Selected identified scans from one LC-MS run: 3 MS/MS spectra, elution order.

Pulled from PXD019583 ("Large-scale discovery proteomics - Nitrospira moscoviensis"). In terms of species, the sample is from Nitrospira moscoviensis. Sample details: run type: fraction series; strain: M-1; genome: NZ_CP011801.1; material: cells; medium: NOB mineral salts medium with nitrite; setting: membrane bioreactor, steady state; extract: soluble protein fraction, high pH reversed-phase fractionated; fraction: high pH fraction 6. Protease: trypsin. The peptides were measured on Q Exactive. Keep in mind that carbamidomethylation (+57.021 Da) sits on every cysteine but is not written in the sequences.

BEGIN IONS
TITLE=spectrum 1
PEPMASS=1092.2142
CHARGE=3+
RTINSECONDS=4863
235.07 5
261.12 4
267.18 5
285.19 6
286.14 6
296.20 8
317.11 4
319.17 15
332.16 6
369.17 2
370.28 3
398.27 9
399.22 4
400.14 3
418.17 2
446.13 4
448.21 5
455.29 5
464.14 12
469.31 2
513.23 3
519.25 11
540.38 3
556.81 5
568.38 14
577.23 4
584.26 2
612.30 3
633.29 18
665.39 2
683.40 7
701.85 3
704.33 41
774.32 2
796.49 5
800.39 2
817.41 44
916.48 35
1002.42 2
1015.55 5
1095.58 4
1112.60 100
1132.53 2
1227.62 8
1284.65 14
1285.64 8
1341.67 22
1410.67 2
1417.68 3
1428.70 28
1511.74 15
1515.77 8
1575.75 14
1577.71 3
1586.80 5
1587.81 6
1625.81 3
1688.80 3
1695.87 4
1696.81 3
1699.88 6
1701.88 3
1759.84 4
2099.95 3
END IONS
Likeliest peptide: GKVIGIDLGTTNSCVAIM[+15.9949]SGGDPVVIANAEGSR (prob. 99%)
Fragment ions: 235.07 = M[+15.9949]S internal, 261.12 = IM[+15.9949] internal, 267.18 = b3-H2O, 285.19 = b3, 286.14 = GID internal, 296.20 = PVV internal, 317.11 = SGGD internal, 319.17 = y3, 332.16 = AIM[+15.9949] internal, 369.17 = GDPV internal, 370.28 = a4, 398.27 = b4, 399.22 = IGID internal, 418.17 = SCVA internal, 448.21 = y4, 455.29 = b5, 519.25 = y5, 540.38 = a6, 556.81 = y11++, 568.38 = b6, 633.29 = y6, 665.39 = b7-H2O, 683.40 = b7, 704.33 = y7, 796.49 = b8, 800.39 = y8-NH3, 817.41 = y8, 916.48 = y9, 1015.55 = y10, 1095.58 = y11-NH3, 1112.60 = y11, 1227.62 = y12, 1284.65 = y13, 1341.67 = y14, 1410.67 = y28++, 1428.70 = y15, 1511.74 = y16-CH4SO, 1515.77 = b15, 1575.75 = y16, 1586.80 = b16, 1587.81 = b16 13C, 1695.87 = y18-CH4SO, 1699.88 = b17, 1759.84 = y18

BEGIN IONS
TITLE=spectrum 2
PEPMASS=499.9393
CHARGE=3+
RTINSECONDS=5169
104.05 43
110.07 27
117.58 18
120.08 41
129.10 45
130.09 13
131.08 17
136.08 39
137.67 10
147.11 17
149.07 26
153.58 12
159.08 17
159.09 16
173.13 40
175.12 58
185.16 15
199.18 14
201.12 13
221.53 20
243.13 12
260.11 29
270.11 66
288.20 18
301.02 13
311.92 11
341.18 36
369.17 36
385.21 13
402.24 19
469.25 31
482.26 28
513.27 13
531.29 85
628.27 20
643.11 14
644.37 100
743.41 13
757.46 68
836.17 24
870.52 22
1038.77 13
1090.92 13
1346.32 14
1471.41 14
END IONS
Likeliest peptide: MQPGDVLLLENLR (prob. 99%)
Fragment ions: 104.05 = imm(M), 175.12 = y1, 260.11 = b2, 270.11 = PGD internal, 288.20 = y2, 369.17 = PGDV internal, 402.24 = y3, 482.26 = PGDVL internal, 531.29 = y4, 628.27 = b6, 644.37 = y5, 757.46 = y6

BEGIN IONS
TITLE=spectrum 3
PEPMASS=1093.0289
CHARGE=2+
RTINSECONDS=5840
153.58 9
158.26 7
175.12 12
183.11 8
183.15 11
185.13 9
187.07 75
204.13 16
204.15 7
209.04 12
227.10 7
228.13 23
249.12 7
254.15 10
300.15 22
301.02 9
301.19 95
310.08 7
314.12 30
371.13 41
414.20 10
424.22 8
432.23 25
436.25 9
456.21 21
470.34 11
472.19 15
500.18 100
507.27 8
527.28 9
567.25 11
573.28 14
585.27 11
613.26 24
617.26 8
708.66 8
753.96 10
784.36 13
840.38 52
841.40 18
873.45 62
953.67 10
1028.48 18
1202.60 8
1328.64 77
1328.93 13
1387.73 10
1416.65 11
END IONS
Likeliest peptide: CGLGEINLPETQPGSSIMPGK (prob. 90%)
Fragment ions: 204.13 = y2, 228.13 = GLG internal, 300.15 = LGE internal, 301.19 = y3, 432.23 = y4, 456.21 = PETQ internal, 840.38 = b8-NH3, 873.45 = y9, 1328.64 = y13